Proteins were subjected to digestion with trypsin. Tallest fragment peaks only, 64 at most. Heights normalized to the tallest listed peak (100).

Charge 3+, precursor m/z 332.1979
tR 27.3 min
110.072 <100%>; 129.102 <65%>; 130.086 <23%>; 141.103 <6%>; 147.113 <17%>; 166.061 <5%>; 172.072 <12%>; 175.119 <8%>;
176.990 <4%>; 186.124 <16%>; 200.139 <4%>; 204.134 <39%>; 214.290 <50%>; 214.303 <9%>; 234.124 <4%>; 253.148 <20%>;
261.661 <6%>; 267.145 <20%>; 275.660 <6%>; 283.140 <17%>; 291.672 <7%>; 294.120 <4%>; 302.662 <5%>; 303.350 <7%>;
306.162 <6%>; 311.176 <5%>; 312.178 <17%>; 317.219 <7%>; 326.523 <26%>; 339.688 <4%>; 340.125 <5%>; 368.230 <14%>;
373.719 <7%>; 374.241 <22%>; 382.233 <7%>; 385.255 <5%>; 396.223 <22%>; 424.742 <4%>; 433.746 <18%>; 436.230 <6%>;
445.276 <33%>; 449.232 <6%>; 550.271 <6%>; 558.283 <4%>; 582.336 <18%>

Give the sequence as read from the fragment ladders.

Neutral precursor mass: 993.572 Da, from m/z 332.1979 at charge 3+.

y series, reading in from the C-terminus, initial value water plus a proton (19.018):
y1 147.113: +128.095 = K
y2 204.134: +57.021 = G
y3 317.219: +113.085 = L/I
y4 374.241: +57.022 = G
y5 445.276: +71.035 = A
y6 582.336: +137.060 = H
From the last y ion up to MH+: 412.24 = residues not identified by this step

Combined: [412.24]HAGLGK. These steps give only the mass of each gap. L is written for L/I.

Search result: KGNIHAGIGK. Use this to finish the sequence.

The gap of 412.24 is KGNI, calculated 412.243.
Whole peptide: calculated 993.572 Da, measured 993.572.

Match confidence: high, 99%
Marked peaks: 110.072 is imm(H), 129.102 is y1-H2O, 130.086 is y1-NH3, 147.113 is y1, 172.072 is internal GN, 186.124 is b2, 204.134 is y2, 267.145 is b5-NH3^2+, 275.660 is b5^2+, 283.140 is b3-NH3, 291.672 is y6^2+, 302.662 is b6-NH3^2+, 311.176 is b6^2+, 317.219 is y3, 326.523 is p-NH3^3+, 339.688 is b7^2+, 374.241 is y4, 424.742 is b9^2+, 433.746 is y9^2+, 436.230 is internal NIHA, 445.276 is y5, 582.336 is y6